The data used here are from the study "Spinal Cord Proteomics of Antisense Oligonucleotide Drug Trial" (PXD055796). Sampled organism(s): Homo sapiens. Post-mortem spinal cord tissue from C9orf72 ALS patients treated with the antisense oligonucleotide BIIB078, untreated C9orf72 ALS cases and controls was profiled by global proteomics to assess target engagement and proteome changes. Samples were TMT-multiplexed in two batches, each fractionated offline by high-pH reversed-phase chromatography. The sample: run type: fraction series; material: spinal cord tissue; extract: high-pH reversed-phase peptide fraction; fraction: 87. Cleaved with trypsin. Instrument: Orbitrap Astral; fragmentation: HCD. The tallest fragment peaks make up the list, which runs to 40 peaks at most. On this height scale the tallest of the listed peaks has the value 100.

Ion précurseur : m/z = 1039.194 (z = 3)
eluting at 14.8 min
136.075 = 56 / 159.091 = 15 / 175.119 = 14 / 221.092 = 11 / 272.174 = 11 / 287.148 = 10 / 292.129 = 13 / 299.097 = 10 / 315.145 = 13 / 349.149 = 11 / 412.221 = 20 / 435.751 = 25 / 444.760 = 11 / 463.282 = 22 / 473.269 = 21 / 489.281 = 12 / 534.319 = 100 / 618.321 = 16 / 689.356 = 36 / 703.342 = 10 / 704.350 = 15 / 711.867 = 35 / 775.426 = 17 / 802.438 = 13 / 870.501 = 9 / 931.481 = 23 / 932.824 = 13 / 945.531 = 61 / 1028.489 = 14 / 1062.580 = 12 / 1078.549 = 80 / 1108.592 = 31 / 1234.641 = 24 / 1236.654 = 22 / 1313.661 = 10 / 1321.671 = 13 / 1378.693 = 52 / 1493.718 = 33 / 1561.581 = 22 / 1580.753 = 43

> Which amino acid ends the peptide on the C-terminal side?
Arginine, written R.

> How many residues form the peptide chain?
28 amino acid residues.

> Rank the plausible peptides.
1) (+304.21)-SAAPGSLGYQWLSDGSGVFEIAEASGVR (99%)

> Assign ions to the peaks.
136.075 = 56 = immonium Y / 159.091 = 15 = immonium W / 175.119 = 14 = y1 / 221.092 = 11 = internal GY / 272.174 = 11 = ? / 287.148 = 10 = internal QW-28 / 292.129 = 13 = internal YQ / 299.097 = 10 = ? / 315.145 = 13 = internal QW / 349.149 = 11 = internal GYQ / 412.221 = 20 = internal PGSLG / 435.751 = 25 = ? / 444.760 = 11 = ? / 463.282 = 22 = b2 / 473.269 = 21 = ? / 489.281 = 12 = y5 / 534.319 = 100 = b3 / 618.321 = 16 = y6 / 689.356 = 36 = y7 / 703.342 = 10 = ? / 704.350 = 15 = ? / 711.867 = 35 = ? / 775.426 = 17 = b6 / 802.438 = 13 = y8 / 870.501 = 9 = b7-18 / 931.481 = 23 = y9 / 932.824 = 13 = ? / 945.531 = 61 = b8 / 1028.489 = 14 = ? / 1062.580 = 12 = ? / 1078.549 = 80 = y10 / 1108.592 = 31 = b9 / 1234.641 = 24 = y12 / 1236.654 = 22 = b10 / 1313.661 = 10 = ? / 1321.671 = 13 = y13 / 1378.693 = 52 = y14 / 1493.718 = 33 = y15 / 1561.581 = 22 = ? / 1580.753 = 43 = y16

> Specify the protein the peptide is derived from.
Heat shock protein 75 kDa, mitochondrial (TRAP1, Q12931), residues 221 to 248.

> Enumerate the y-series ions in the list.
y1, y5, y6, y7, y8, y9, y10, y12, y13, y14, y15 and y16.

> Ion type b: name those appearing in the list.
b2, b3, b6, b8, b9 and b10.